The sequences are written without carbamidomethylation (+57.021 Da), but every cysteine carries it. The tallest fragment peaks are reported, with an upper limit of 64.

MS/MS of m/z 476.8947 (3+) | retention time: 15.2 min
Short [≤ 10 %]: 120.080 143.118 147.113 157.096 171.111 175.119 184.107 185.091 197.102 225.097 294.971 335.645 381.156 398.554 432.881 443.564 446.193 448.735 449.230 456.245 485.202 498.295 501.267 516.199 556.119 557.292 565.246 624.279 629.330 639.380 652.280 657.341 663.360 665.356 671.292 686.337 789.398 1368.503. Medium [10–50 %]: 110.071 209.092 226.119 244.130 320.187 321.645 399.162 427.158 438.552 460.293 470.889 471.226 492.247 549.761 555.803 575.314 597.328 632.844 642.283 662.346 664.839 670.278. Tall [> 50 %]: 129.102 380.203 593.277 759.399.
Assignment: DKSDSHPSDALTR [near certain, 99%]
PTMs: none; Precursor error: -1.3 ppm; Protein match: Very long-chain specific acyl-CoA dehydrogenase, mitochondrial (ACADVL, P49748); Position in protein: 50-62; Species: Homo sapiens; Observed mass: 1427.662 Da
Identified fragments: 110.07 immonium H, 157.10 int PS-CO, 175.12 y1+, 185.09 int PS, 197.10 int SH-CO, 225.10 int SH, 226.12 b2-H2O+, 244.13 b2+, 335.65 b6++, 380.20 y7++, 427.16 int SDSH, 438.55 y12+++, 446.19 b4+, 448.74 y8++, 460.29 y4+, 470.89 precursor-H2O+++, 471.23 precursor-NH3+++, 485.20 b9++, 492.25 y9++, 516.20 b5-NH3+, 549.76 y10++, 575.31 y5+, 593.28 y11++, 642.28 a6+, 662.35 y6+, 670.28 b6+, 759.40 y7+

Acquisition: Sampled organism(s): Homo sapiens. The fragments were produced by HCD.